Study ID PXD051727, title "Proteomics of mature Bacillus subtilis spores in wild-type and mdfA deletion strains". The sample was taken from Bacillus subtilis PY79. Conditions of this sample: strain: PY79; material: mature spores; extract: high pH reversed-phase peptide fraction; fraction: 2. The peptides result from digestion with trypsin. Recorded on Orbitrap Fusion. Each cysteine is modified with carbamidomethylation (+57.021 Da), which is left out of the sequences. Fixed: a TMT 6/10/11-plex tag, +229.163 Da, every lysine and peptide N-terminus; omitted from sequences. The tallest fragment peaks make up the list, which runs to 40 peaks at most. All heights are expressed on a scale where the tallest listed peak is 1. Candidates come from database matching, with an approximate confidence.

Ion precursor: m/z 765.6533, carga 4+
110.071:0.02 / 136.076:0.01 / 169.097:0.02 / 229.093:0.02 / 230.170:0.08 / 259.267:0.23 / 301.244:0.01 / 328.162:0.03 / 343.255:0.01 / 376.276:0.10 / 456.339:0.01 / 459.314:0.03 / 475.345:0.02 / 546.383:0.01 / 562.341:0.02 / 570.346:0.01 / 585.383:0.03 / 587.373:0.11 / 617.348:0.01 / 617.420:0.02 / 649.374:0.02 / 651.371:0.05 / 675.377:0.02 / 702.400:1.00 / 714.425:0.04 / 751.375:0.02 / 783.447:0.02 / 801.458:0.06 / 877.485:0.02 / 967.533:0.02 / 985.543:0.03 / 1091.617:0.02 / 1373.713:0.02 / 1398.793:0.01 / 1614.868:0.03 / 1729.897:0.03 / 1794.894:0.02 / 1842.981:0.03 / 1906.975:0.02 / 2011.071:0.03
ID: LLEESPSPALDSEIREQM(+15.99)GDAAVK (highly likely)
PTMs: oxidation on M18 | Calculated mass: 3058.5898 Da | Precursor error: -1.9 ppm | Share of listed intensity explained: 27% | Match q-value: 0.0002 | Protein's organism: Bacillus subtilis
Fragment matches:
110.071:0.02 <none> / 136.076:0.01 <none> / 169.097:0.02 <none> / 229.093:0.02 <none> / 230.170:0.08 <tag ion> / 259.267:0.23 <none> / 301.244:0.01 <none> / 328.162:0.03 <none> / 343.255:0.01 <b1> / 376.276:0.10 <y1> / 456.339:0.01 <b2> / 459.314:0.03 <none> / 475.345:0.02 <y2> / 546.383:0.01 <y3> / 562.341:0.02 <none> / 570.346:0.01 <none> / 585.383:0.03 <b3> / 587.373:0.11 <none> / 617.348:0.01 <none> / 617.420:0.02 <y4> / 649.374:0.02 <none> / 651.371:0.05 <none> / 675.377:0.02 <none> / 702.400:1.00 <none> / 714.425:0.04 <b4> / 751.375:0.02 <none> / 783.447:0.02 <b5-18> / 801.458:0.06 <b5> / 877.485:0.02 <none> / 967.533:0.02 <b7-18> / 985.543:0.03 <b7> / 1091.617:0.02 <none> / 1373.713:0.02 <none> / 1398.793:0.01 <y11-64> / 1614.868:0.03 <y13-64> / 1729.897:0.03 <y14-64> / 1794.894:0.02 <none> / 1842.981:0.03 <y15-64> / 1906.975:0.02 <y15> / 2011.071:0.03 <y17-64>